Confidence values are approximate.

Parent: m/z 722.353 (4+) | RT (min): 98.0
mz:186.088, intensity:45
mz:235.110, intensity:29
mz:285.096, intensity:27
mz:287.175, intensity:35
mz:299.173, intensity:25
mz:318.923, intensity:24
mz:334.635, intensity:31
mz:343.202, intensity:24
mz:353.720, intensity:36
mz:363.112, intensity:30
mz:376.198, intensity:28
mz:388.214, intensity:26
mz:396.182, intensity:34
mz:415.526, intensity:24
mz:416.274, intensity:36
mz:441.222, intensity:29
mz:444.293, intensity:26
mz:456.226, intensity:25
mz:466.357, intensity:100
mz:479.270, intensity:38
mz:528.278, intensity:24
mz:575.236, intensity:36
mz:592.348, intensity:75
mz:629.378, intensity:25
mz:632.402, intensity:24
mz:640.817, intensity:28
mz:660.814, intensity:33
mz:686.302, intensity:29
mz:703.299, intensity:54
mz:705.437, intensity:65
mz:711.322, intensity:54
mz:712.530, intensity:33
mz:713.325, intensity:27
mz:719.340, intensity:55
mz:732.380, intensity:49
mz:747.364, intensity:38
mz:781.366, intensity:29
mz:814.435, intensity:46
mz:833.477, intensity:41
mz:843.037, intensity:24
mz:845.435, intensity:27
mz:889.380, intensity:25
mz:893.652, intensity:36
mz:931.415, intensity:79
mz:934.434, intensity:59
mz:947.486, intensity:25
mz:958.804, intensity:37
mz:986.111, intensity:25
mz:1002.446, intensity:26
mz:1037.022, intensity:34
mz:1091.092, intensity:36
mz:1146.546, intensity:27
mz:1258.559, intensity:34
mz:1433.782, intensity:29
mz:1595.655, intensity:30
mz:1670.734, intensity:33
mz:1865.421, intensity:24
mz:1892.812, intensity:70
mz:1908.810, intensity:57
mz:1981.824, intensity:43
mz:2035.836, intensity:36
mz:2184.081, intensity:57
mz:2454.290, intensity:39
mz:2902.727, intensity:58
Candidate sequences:
* AGLTMNDIDAFEFHEAFSGQILANFK (prob. 0.90)
Mods: none; Elemental formula: C131H192N32O40S; Calculated monoisotopic mass: 2885.3694 Da; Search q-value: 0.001; Protein match: Trifunctional enzyme subunit beta, mitochondrial (Hadhb, Q60587); Residues: 367-392; Taxon: Rattus norvegicus; Observed mass: 2885.383 Da; Residues whose order the peaks leave open: A1-T4, M5-D7, I8-D9, F11-G19, A23-K26
Identified fragments: 931.415 [b9+]; 592.348 [y5+]; 1892.812 [b17-NH3+]; 705.437 [y6+]; 2184.081 [y19+]; 703.299 [b7+]; 833.477 [y7+]; 479.270 [y4+]; 1002.446 [b10+]; 299.173 [internal GQI]; 456.226 [b5-H2O+]; 343.202 [b4+]

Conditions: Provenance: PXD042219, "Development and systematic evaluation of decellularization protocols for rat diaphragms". The sample was prepared from Rattus norvegicus. The proteins underwent trypsin digestion. Spectrometer: impact II.